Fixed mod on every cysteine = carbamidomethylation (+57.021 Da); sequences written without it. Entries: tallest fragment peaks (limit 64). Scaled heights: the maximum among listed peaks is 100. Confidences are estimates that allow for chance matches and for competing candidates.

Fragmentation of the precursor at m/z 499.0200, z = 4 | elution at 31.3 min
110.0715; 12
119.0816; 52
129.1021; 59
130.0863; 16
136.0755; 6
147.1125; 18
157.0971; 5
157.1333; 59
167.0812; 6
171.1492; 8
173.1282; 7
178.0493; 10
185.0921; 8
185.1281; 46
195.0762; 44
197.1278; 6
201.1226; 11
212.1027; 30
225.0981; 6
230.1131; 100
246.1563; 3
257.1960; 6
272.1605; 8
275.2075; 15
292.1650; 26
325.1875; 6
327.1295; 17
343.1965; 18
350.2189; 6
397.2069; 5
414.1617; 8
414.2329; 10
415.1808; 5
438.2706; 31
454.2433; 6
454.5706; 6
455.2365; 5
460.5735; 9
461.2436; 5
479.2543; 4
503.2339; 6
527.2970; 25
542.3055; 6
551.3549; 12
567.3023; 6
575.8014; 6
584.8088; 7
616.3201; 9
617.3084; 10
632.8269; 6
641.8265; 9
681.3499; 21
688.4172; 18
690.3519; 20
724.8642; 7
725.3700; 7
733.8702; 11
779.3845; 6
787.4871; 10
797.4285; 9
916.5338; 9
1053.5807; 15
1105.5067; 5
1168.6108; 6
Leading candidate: TQIALSPNN(deam)HEVHIYKK (confidence 85%) / something unlisted (confidence 15%)
Formula: C89H141N25O27
Protein match: Actin-related protein 2/3 complex subunit 1A (ARPC1A, Q92747)
Residues: 21-37
Taxon: Homo sapiens
Observed mass: 1992.051 Da
Assigned peaks:
- 147.1125: y1
- 275.2075: y2
- 438.2706: y3
- 551.3549: y4
- 688.4172: y5
- 787.4871: y6
- 916.5338: y7
- 1053.5807: y8
- 527.2970: y8^2
- 1168.6108: y9
- 584.8088: y9^2
- 641.8265: y10^2
- 690.3519: y11^2
- 460.5735: y11^3
- 733.8702: y12^2
- 230.1131: b2
- 343.1965: b3
- 414.2329: b4
- 616.3201: b16^3
- 129.1021: y1-H2O
- 130.0863: y1-NH3
- 257.1960: y2-H2O
- 575.8014: y9-H2O^2
- 632.8269: y10-H2O^2
- 681.3499: y11-H2O^2
- 724.8642: y12-H2O^2
- 725.3700: y12-NH3^2
- 212.1027: b2-H2O
- 325.1875: b3-H2O
- 397.2069: b4-NH3
- 157.0971: internal-SP-CO
- 157.1333: internal-IA-CO
- 167.0812: internal-SP-H2O
- 173.1282: internal-LS-CO
- 185.0921: internal-SP
- 185.1281: internal-IA
- 201.1226: internal-LS
- 272.1605: internal-ALS
- 292.1650: internal-YK
- 327.1295: internal-PNN(deam)
- 350.2189: internal-VHI
- 414.1617: internal-SPNN(deam)
- 503.2339: internal-HEVH
- 542.3055: internal-HIYK
- 110.0715: imm H
- 136.0755: imm Y

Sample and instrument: Sample organism: Homo sapiens. Digestion enzyme: trypsin. The peptide ions were fragmented by HCD.